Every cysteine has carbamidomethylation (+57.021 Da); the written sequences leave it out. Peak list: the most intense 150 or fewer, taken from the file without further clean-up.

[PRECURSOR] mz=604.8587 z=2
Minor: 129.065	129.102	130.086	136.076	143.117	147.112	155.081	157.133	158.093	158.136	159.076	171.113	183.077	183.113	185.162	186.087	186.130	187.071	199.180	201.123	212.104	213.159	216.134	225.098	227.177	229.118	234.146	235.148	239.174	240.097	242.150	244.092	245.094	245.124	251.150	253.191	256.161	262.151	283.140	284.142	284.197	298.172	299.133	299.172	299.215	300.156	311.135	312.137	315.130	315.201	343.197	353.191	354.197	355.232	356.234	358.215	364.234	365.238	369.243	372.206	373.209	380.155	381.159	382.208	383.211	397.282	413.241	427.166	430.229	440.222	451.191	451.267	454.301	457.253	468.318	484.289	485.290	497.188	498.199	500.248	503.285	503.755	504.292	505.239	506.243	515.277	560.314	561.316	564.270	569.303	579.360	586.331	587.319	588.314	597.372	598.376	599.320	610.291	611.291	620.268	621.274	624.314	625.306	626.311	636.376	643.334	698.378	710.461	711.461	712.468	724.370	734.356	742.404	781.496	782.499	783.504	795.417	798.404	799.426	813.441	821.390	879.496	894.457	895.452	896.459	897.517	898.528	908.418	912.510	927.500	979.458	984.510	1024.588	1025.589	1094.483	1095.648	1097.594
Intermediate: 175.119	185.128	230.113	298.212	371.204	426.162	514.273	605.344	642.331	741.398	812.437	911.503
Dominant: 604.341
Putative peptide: LAIVAVQGPNAR, probability 0.99
PTMs: none
Share of listed intensity explained: 28%
Protein match: Aminomethyltransferase (gcvT, Q1LHM4)
Species: Cupriavidus metallidurans
Stretches of unproven order: L1-A2, P9-A11
Annotation: 175.119 (y1) | 457.253 (y4) | 514.273 (y5) | 642.331 (y6) | 741.398 (y7) | 371.204 (y7^2) | 812.437 (y8) | 911.503 (y9) | 1024.588 (y10) | 185.128 (b2) | 298.212 (b3) | 397.282 (b4) | 468.318 (b5) | 158.093 (y1-NH3) | 440.222 (y4-NH3) | 625.306 (y6-NH3) | 724.370 (y7-NH3) | 795.417 (y8-NH3) | 157.133 (a2) | 283.140 (internal-QGP) | 284.197 (internal-AIV) | 299.172 (internal-AVQ) | 355.232 (internal-AIVA) | 382.208 (internal-VQGP) | 158.136 (a2+i) | 186.130 (b2+i) | 284.142 (internal-QGP+i) | 299.215 (b3+i) | 356.234 (internal-AIVA+i) | 515.277 (y5+i) | 626.311 (y6-NH3+i) | 643.334 (y6+i) | 742.404 (y7+i) | 813.441 (y8+i) | 912.510 (y9+i) | 1025.589 (y10+i)

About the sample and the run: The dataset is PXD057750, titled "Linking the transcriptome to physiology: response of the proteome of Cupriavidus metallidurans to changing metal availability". Sample organism: Cupriavidus metallidurans CH34. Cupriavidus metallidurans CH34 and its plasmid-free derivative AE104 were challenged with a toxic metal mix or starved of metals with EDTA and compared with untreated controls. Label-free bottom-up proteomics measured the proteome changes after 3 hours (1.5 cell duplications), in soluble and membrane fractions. The sample: medium: Tris-buffered mineral salt medium with sodium gluconate. The digestion used trypsin. Instrument: Orbitrap Exploris 480 (fragmentation by HCD).